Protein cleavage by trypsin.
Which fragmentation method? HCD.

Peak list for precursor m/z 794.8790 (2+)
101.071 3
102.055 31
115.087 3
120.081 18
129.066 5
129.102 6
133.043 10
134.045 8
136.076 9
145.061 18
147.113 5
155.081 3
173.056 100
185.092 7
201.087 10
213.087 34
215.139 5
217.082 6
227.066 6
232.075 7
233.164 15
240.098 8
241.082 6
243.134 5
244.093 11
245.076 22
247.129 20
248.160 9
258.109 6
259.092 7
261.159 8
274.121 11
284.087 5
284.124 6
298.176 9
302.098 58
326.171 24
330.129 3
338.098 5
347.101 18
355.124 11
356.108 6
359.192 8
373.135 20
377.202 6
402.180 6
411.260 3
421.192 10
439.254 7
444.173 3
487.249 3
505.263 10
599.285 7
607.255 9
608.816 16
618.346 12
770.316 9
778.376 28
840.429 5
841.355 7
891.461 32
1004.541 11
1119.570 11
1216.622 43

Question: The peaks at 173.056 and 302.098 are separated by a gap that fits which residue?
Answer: Gap 129.042: glutamate (E), residue mass 129.043.

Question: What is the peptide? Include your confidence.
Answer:
1. (+43.01)-EEAPDILC(+57.02)LQETK 99%

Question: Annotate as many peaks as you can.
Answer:
imm(Q)	101.071
imm(E)	102.055
y1-H2O	129.102
imm(C(cam))	133.043
a1	145.061
y1	147.113
b1	173.056
int PD-CO	185.092
int EA	201.087
int PD	213.087
int QE-H2O	240.098
y2	248.160
int QE	258.109
int LC(+57.02)	274.121
b2-H2O	284.087
int APD	284.124
b2	302.098
int PDI	326.171
b3-H2O	355.124
y3-H2O	359.192
b3	373.135
y3	377.202
int C(+57.02)LQ	402.180
int PDIL	439.254
y4-H2O	487.249
y4	505.263
int PDILC(+57.02)	599.285
y10++	608.816
y5	618.346
y6	778.376
y7	891.461
y8	1004.541
y9	1119.570
y10	1216.622